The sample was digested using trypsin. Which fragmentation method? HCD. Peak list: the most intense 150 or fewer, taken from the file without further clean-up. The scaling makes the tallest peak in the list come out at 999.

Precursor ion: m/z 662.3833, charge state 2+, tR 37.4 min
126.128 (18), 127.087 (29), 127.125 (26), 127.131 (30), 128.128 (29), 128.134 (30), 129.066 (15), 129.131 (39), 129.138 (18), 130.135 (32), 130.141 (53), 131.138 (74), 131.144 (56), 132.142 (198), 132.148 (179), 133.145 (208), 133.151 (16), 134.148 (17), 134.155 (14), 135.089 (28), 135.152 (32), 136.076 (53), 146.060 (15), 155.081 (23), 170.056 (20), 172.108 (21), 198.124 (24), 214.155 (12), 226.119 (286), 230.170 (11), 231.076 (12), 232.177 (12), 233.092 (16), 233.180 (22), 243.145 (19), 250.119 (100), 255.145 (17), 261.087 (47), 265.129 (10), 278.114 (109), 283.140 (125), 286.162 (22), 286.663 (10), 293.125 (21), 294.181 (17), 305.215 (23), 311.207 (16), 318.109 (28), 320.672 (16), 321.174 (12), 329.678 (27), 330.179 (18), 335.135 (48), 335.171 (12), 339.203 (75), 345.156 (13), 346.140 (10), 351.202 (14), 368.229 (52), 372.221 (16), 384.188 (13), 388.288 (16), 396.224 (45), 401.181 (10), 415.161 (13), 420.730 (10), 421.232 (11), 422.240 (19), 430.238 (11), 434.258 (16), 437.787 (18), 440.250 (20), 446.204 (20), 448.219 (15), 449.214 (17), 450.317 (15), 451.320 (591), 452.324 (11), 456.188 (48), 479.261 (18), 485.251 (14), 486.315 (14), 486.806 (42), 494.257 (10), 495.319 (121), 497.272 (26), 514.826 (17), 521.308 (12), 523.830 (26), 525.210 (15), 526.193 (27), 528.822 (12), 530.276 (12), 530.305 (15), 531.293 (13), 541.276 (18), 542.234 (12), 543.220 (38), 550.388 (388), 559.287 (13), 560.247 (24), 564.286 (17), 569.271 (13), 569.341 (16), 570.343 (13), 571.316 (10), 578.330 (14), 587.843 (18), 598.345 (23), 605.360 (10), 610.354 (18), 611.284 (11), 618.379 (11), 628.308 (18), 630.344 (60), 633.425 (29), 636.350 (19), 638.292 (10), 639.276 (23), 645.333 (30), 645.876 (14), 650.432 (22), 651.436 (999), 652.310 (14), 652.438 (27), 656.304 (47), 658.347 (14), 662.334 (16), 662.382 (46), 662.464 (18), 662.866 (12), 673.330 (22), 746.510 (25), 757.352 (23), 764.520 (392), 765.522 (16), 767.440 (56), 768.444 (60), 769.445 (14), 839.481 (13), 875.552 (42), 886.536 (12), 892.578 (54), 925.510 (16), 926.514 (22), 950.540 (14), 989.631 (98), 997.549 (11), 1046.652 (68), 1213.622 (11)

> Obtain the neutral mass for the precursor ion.
Taking the proton mass 1.00728 off the m/z and then multiplying by 2 gives 1322.752 Da.

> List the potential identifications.
NYGPQITVK[TMTpro] 99%

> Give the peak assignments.
126.128 = tag reporter, 127.087 = internal GP-CO, 127.125 = tag reporter, 127.131 = tag reporter, 128.128 = tag reporter, 128.134 = tag reporter, 129.131 = tag reporter, 129.138 = tag reporter, 130.135 = tag reporter, 130.141 = tag reporter, 131.138 = tag reporter, 131.144 = tag reporter, 132.142 = tag reporter, 132.148 = tag reporter, 133.145 = tag reporter, 133.151 = tag reporter, 134.148 = tag reporter, 134.155 = tag reporter, 135.152 = tag reporter, 136.076 = imm Y, 155.081 = internal GP, 198.124 = internal PQ-CO, 226.119 = internal PQ, 250.119 = a2, 261.087 = b2-NH3, 278.114 = b2, 283.140 = internal GPQ, 305.215 = tag ion, 318.109 = b3-NH3, 335.135 = b3, 339.203 = internal PQI, 396.224 = internal GPQI, 415.161 = b4-NH3, 437.787 = y5-H2O^2, 440.250 = internal PQIT, 446.204 = internal YGPQ, 451.320 = y1, 452.324 = y1 isotope, 486.315 = y6-H2O^2, 486.806 = y6-NH3^2, 495.319 = y6^2, 514.826 = y7-H2O^2, 523.830 = y7^2, 542.234 = b5-H2O, 543.220 = b5-NH3, 550.388 = y2, 560.247 = b5, 605.360 = y8^2, 633.425 = y3-H2O, 645.333 = a6, 651.436 = y3, 652.438 = y3 isotope, 656.304 = b6-NH3, 662.382 = p^2, 673.330 = b6, 746.510 = y4-H2O, 757.352 = b7-NH3, 764.520 = y4, 765.522 = y4 isotope, 875.552 = y5-NH3, 892.578 = y5, 989.631 = y6, 1046.652 = y7